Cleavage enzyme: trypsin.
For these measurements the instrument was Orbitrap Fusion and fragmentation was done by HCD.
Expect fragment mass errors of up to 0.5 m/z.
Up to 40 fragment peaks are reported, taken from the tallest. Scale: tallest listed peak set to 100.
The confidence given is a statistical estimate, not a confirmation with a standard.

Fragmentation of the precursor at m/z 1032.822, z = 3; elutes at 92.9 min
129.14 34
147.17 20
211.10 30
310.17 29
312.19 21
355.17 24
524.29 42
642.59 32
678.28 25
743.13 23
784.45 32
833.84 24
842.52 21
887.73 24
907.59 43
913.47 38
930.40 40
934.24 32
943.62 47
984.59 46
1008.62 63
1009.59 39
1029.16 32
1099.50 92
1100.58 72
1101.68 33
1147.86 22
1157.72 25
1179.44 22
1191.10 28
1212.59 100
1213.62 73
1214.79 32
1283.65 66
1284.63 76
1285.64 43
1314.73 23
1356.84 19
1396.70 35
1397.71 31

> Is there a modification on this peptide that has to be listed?
No modifications to list.

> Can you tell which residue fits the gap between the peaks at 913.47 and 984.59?
Taking the difference yields 71.12, in agreement with alanine (A), residue mass 71.04.

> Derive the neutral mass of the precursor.
From (m/z − 1.00728) × 3 we get 3095.444 Da.

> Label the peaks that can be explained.
147.17 y1+
310.17 y2+
524.29 y4+
784.45 y6+
913.47 y7+
984.59 y8+
1099.50 y9+
1212.59 y10+
1283.65 y11+
1396.70 y12+
930.40 b9+
1284.63 b12+
678.28 b13++
743.13 b14++
907.59 b17++
129.14 y1-H2O+
642.59 y11++ or b12++
1100.58 y9+ isotope
1213.62 y10+ isotope
1285.64 b12+ isotope
1397.71 y12+ isotope

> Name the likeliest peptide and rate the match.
{"GDGLKTENDPQEAESELALDAEFLDVYK": "very strong, 99%"}